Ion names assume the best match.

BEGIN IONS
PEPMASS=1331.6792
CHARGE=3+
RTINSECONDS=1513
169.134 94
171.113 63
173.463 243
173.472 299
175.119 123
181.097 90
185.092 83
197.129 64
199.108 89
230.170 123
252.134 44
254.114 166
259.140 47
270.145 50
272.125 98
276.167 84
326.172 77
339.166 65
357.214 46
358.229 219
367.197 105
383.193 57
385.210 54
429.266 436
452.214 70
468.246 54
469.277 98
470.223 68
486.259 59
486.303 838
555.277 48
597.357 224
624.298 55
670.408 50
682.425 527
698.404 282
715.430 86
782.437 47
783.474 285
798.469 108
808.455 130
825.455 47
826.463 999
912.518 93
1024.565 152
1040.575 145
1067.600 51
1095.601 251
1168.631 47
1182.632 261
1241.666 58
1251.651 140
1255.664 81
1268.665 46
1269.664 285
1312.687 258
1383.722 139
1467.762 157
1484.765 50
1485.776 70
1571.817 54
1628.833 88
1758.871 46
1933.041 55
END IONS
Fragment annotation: y1 +R 175.119, y2 +T 276.167, y4 +PL 486.303, y6 +PV 682.425, y7 +T 783.474, y8 +E 912.518, y9 +Q 1040.575, y10 +Q 1168.631, y11 +S 1255.664, y12 +G 1312.687, y13 +A 1383.722, y14 +T 1484.765, y15 +S 1571.817, y16 +G 1628.833, b1 +(tmt)-Q 358.229, b2 +A 429.266, b4 +PA 597.357, b5 +T 698.404, b6 +Q 826.463, b8 +PT 1024.565, b9 +A 1095.601, b10 +S 1182.632, b11 +S 1269.664, b13 +PT 1467.762, y2-NH3 259.140, y4-NH3 469.277, b6-H2O 808.455, b11-H2O 1251.651, a5 670.408, a6 798.469, a9 1067.600, a11 1241.666, int PV-CO 169.134, int PT-CO 171.113, int PT-H2O 181.097, int SP 185.092, int PV 197.129, int PT 199.108, int PAT-H2O 252.134, int SSP-H2O 254.114, int PAT 270.145, int SSP 272.125, int PVE 326.172, int SPTP 383.193, int PSSI 385.210, int PTPSS 470.223, int PSSIT 486.259, whole tag 230.170, y14 M+1 1485.776
Proposed peptide: (tmt)-QAPATQPTASSPTPSSITSPVEGSTAGSQQETPVPLTR 0.99
Chemical formula: C166[13C]4H279N46[15N]O63
Calculated mass: 3992.0177 Da
Backbone bonds with an ion: 24 of 37
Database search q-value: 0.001
Protein's organism: Chaetomium thermophilum
Observed mass: 3992.016 Da

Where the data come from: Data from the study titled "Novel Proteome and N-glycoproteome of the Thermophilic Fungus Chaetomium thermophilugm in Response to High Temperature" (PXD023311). Sample from Thermochaetoides thermophila. Sample details: strain: CGMCC 3.17990; material: mycelium; medium: CCM medium; time: 3 days growth; temperature: 30, 50 and 55 °C mixed in one TMT set; fraction: 2. Proteins were cut into peptides with trypsin. Setup: Q Exactive Plus, HCD.